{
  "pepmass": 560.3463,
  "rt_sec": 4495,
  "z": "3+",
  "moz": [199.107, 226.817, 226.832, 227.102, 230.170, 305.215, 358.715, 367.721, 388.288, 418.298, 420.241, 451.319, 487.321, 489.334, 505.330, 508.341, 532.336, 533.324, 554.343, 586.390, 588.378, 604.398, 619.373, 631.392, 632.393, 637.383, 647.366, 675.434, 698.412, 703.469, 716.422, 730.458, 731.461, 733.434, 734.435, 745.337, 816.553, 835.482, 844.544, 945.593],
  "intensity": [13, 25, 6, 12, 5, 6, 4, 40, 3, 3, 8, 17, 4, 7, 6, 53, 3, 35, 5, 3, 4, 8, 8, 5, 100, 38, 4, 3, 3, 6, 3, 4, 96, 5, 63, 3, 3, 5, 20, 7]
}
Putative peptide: [TMTpro]-S[Formyl]LVVLTPEGK[TMTpro] [90%]
Precursor error: +0.5 ppm
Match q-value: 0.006
Protein: ABC transporter, substrate binding protein (appA, Q6ML31)
Location: 62-71
Organism: Bdellovibrio bacteriovorus
Observed mass: 1678.017 Da
Stretches of unproven order: none
Marked peaks: 199.107 (int(TP)) | 227.102 (int(PE)) | 305.215 (cleaved tag) | 358.715 (y_4-H2O^2) | 367.721 (y_4^2) | 420.241 (b_1) | 451.319 (y_1) | 505.330 (a_2) | 508.341 (y_2) | 533.324 (b_2) | 554.343 (p-H2O^3) | 604.398 (a_3) | 619.373 (y_3-H2O) | 632.393 (b_3) | 637.383 (y_3) | 703.469 (a_4) | 716.422 (y_4-H2O) | 731.461 (b_4) | 734.435 (y_4) | 816.553 (a_5) | 835.482 (y_5) | 844.544 (b_5) | 945.593 (b_6)

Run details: Digestion enzyme: trypsin. Recorded on Orbitrap Fusion Lumos.